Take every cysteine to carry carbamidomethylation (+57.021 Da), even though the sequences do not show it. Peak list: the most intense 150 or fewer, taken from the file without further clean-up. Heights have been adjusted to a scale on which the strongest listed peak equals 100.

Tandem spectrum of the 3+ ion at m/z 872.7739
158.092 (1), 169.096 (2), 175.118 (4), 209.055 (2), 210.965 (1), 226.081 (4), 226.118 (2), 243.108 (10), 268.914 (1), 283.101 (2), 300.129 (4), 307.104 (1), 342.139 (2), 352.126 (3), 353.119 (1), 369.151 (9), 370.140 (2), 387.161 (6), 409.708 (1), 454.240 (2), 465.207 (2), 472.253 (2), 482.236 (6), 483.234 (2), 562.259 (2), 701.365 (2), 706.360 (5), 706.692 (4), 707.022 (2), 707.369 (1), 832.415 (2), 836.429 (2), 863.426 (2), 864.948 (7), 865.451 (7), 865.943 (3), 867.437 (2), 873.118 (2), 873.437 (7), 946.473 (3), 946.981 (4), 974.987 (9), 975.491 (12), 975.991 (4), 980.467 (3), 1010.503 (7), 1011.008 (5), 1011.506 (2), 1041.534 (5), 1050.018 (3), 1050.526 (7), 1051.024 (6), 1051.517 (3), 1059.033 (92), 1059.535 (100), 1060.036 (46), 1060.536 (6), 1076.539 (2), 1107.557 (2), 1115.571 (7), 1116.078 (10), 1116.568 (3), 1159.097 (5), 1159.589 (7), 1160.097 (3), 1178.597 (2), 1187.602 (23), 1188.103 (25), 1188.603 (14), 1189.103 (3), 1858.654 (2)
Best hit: NQGSLPAGYGGNVGFRPGQGGNSGVLR (highly likely, 90%)
Mods: none; Molecular formula: C111H174N38O36; Precursor mass error: +1.7 ppm; Explained intensity: 88%; Bonds covered: 12 of 26; Residues whose order the peaks leave open: N1-Q2, G11-V13, G14-R16, P17-L26
Labelled peaks: 1059.535 y22²⁺ isotope, 1059.033 y22²⁺, 1060.036 y22²⁺ 2nd isotope, 1188.103 y25²⁺ isotope, 1187.602 y25²⁺, 1188.603 y25²⁺ 2nd isotope, 975.491 y20²⁺ isotope, 1116.078 y23²⁺ isotope, 243.108 b2, 974.987 y20²⁺, 369.151 b4-H2O, 1115.571 y23²⁺, 864.948 y18²⁺, 865.451 y18²⁺ isotope, 1050.526 y22-NH3²⁺, 1159.589 y24²⁺ isotope, 1010.503 y21²⁺, 1051.024 y22-NH3²⁺ isotope, 482.236 b5-H2O, 1060.536 y22²⁺ 3rd isotope, 387.161 b4, 1159.097 y24²⁺, 1011.008 y21²⁺ isotope, 1041.534 y11, 226.081 b2-NH3, 946.981 y19²⁺ isotope, 175.118 y1, 300.129 b3, 975.991 y20²⁺ 2nd isotope, 1051.517 y22-NH3²⁺ 2nd isotope, 1189.103 y25²⁺ 3rd isotope, 1160.097 y24²⁺ 2nd isotope, 1050.018 y22-H2O²⁺, 946.473 y19²⁺, 1178.597 y25-H2O²⁺, 226.118 PAG internal, 836.429 y17²⁺, 701.365 y14²⁺, 283.101 b3-NH3, 1011.506 y21²⁺ 2nd isotope, 370.140 b4-NH3, 169.096 PA internal, 158.092 y1-NH3

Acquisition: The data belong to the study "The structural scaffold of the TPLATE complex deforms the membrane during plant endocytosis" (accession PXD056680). Organism(s): Arabidopsis thaliana. Cleaved with trypsin.